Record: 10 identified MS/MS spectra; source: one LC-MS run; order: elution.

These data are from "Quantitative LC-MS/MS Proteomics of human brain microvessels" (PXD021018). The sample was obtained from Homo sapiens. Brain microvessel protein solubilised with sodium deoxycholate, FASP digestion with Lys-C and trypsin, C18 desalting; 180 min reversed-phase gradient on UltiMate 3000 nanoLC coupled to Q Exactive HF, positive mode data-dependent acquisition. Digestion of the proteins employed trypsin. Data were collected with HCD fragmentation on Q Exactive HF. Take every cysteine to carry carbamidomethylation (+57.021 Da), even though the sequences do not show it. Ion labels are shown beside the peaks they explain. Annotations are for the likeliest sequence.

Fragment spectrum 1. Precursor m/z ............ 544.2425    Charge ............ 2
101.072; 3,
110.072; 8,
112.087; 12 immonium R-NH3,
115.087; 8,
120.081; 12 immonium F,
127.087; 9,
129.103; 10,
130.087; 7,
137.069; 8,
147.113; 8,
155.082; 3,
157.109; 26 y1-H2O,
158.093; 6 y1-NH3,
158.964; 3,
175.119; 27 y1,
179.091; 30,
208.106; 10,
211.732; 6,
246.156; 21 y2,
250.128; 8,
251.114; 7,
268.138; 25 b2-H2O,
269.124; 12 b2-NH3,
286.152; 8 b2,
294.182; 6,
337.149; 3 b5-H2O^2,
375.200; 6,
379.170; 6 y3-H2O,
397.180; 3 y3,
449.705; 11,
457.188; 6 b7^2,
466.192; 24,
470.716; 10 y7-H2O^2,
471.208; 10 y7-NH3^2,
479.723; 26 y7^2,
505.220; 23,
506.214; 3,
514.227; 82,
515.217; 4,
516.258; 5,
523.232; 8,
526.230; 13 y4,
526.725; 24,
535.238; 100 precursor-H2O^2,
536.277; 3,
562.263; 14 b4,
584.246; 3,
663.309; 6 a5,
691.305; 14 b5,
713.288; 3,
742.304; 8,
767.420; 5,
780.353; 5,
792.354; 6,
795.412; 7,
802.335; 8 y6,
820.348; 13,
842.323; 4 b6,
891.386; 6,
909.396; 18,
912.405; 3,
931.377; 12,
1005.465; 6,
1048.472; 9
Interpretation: ERFEEEAR with a sodium ion in place of a proton (+21.982 Da); the site is not settled, 90%
Measured neutral mass: 1086.470 Da

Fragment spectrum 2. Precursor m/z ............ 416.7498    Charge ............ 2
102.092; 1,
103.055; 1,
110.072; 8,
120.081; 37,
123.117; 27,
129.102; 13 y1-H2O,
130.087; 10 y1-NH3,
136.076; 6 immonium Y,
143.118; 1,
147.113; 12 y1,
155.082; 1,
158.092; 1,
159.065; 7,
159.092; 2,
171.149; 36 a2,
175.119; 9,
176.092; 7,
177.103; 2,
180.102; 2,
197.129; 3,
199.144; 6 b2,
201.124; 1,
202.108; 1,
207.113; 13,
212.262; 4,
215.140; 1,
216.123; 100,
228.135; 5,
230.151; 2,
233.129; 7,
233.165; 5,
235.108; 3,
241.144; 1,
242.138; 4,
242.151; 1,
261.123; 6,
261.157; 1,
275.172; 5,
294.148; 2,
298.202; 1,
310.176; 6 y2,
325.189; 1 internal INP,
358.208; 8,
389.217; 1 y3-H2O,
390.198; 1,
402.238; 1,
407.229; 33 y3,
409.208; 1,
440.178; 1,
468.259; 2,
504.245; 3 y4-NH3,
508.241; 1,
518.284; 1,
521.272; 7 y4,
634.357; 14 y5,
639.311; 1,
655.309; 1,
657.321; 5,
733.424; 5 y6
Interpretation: VVINPYK, 99%
Share of listed intensity explained: 34%
Backbone bonds with an ion: 6 of 6
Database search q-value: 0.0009
Measured neutral mass: 831.485 Da
Specificity: one end was not made by the enzyme

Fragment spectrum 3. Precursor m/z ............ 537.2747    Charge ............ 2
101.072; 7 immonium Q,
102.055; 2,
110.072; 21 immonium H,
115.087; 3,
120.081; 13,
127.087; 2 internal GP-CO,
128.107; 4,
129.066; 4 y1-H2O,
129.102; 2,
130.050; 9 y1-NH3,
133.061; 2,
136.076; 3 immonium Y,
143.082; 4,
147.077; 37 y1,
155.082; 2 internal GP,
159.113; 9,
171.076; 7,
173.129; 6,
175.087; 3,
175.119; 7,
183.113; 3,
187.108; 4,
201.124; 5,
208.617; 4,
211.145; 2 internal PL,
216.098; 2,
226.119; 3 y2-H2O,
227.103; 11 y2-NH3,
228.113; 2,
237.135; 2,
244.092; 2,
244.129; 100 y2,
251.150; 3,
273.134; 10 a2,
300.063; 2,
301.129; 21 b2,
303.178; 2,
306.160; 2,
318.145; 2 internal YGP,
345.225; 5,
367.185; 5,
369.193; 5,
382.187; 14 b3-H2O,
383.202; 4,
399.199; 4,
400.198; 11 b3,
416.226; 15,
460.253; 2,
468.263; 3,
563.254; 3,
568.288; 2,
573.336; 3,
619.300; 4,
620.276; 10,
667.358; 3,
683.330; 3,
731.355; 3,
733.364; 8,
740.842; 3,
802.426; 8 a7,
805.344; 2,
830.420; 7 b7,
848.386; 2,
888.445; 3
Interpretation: HYVYGPLPQ, 99%
Share of listed intensity explained: 59%
Backbone bonds with an ion: 4 of 8
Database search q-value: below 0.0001
Measured neutral mass: 1072.535 Da
Specificity: one end was not made by the enzyme

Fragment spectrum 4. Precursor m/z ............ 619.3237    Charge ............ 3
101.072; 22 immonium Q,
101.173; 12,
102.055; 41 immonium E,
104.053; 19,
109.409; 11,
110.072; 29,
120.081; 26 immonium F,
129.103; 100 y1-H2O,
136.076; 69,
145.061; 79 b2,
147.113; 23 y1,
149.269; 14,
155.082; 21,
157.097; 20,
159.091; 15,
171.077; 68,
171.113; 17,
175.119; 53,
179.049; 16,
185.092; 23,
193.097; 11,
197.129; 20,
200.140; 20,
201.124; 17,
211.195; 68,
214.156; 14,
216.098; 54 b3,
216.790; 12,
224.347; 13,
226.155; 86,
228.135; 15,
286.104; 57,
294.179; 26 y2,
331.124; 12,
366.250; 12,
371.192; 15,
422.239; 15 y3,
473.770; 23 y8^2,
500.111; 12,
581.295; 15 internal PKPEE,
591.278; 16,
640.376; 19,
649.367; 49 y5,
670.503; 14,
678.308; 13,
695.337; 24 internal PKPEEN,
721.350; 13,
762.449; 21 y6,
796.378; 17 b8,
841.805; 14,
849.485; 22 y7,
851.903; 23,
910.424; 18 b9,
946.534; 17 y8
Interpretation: SGAPKPEENPSLNIQFK, 99%
Share of listed intensity explained: 40%
Backbone bonds with an ion: 10 of 16
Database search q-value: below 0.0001
Measured neutral mass: 1854.949 Da
Specificity: one end was not made by the enzyme

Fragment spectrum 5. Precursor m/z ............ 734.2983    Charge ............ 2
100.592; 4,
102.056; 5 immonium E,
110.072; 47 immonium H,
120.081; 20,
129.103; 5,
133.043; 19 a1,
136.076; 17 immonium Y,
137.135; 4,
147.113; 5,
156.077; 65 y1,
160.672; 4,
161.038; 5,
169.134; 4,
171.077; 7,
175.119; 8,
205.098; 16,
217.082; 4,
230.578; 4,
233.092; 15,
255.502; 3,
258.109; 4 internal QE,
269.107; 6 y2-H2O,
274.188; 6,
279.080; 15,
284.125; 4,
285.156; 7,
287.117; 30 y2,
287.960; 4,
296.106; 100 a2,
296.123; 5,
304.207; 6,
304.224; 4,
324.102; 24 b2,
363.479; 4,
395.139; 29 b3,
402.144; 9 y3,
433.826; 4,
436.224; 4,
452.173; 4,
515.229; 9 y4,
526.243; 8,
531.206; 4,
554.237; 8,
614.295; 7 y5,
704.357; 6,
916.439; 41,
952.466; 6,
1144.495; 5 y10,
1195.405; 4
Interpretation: CYASDQEVLDMH, 99%
Share of listed intensity explained: 60%
Backbone bonds with an ion: 7 of 11
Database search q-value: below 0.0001
Measured neutral mass: 1466.582 Da
Specificity: one end was not made by the enzyme

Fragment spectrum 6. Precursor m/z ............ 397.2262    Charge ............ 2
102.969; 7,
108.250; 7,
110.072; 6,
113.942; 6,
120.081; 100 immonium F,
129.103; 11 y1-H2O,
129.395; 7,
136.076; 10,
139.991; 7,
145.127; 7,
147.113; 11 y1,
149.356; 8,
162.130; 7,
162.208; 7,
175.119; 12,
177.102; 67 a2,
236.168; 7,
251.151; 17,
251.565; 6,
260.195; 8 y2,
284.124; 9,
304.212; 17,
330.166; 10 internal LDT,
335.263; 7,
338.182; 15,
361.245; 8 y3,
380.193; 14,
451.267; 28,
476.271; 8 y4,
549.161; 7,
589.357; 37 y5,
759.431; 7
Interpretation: GFLDTLK, 99%
Share of listed intensity explained: 54%
Backbone bonds with an ion: 5 of 6
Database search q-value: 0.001
Measured neutral mass: 792.438 Da
Specificity: one end was not made by the enzyme

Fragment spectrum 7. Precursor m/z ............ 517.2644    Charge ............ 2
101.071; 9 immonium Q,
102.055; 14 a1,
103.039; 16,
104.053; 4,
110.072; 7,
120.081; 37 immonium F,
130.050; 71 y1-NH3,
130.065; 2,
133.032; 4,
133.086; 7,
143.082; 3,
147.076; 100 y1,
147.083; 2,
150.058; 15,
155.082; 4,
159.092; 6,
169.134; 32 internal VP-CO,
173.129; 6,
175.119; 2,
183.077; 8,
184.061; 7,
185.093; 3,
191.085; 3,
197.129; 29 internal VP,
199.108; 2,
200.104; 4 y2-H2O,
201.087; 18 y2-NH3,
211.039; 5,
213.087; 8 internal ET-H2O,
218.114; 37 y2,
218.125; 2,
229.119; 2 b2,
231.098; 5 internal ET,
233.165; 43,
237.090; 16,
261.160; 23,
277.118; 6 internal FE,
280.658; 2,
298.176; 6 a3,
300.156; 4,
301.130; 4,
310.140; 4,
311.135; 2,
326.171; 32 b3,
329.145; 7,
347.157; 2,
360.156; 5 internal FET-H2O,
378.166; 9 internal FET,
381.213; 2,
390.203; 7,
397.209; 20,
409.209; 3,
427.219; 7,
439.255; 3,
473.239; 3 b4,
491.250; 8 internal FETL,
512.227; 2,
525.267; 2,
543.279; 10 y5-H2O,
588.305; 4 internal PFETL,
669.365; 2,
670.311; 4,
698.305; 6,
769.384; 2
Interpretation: EVPFETLAQ, 85%; or VEPFETLAQ, 10%
The peaks leave doubt about the order of one residue pair.
Share of listed intensity explained: 62%
Backbone bonds with an ion: 5 of 8
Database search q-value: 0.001
Measured neutral mass: 1032.514 Da
Specificity: one end was not made by the enzyme

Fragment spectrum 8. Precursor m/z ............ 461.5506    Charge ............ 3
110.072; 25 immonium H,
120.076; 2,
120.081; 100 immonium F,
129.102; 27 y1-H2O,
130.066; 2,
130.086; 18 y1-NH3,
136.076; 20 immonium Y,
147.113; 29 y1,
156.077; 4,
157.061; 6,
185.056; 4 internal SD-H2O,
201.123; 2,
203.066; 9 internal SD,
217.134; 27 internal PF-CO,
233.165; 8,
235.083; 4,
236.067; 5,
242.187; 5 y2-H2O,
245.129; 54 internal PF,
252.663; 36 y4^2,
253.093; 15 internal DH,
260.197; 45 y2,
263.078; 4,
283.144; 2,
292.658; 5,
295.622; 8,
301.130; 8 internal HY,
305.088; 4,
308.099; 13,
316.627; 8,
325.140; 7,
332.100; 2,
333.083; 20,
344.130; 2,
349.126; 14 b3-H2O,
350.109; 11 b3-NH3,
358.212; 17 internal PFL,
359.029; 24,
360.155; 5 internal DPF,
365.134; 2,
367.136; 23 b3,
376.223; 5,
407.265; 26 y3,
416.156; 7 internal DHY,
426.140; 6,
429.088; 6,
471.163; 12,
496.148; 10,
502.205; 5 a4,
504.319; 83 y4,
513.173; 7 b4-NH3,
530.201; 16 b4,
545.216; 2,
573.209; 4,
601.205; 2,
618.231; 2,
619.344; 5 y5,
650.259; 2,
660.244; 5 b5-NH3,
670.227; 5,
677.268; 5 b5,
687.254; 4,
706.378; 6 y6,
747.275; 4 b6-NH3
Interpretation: NDHYFSDPFLK, 99%
Share of listed intensity explained: 77%
Backbone bonds with an ion: 8 of 10
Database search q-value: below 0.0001
Measured neutral mass: 1381.630 Da
Specificity: one end was not made by the enzyme

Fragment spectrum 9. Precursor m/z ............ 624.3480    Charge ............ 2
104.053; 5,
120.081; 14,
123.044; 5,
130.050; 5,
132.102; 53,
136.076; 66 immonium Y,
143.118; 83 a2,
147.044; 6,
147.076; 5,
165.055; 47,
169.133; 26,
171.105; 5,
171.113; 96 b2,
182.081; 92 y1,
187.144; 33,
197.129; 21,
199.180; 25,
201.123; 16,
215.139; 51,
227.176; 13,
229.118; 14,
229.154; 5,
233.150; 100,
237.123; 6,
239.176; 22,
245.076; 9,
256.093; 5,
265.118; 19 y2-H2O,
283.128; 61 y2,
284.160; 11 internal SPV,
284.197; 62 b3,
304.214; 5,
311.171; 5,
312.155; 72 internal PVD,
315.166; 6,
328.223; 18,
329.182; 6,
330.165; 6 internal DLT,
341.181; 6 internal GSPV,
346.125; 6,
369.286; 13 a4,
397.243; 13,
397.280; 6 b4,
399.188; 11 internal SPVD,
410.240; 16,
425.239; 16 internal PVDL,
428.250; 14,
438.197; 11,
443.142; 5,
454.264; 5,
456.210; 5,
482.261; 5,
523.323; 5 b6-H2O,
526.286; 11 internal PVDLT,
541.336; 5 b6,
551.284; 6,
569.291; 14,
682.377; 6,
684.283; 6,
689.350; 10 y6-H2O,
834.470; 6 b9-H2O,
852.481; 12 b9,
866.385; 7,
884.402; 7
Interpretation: VALIGSPVDLTY, 99%
Share of listed intensity explained: 50%
Backbone bonds with an ion: 7 of 11
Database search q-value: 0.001
Measured neutral mass: 1246.681 Da
Specificity: one end was not made by the enzyme

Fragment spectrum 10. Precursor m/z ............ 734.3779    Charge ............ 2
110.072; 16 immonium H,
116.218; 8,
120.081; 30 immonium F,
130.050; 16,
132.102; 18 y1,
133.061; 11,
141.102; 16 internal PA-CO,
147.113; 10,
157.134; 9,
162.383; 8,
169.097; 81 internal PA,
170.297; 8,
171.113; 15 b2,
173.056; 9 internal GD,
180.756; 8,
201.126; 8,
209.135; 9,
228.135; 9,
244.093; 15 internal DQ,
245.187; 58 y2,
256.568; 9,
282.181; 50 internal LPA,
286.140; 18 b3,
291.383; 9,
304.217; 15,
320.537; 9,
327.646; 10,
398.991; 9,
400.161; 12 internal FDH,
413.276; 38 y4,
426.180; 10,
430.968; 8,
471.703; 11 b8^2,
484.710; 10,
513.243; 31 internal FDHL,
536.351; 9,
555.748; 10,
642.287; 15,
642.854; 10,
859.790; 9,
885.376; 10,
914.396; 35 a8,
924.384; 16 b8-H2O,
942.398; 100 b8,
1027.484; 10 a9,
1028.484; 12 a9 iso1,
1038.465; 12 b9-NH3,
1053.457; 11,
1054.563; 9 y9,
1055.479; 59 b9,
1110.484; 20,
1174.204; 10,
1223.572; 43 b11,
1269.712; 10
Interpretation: IGDQEFDHLPALL, 99%
Share of listed intensity explained: 70%
Backbone bonds with an ion: 7 of 12
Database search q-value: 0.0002
Measured neutral mass: 1466.741 Da
Specificity: one end was not made by the enzyme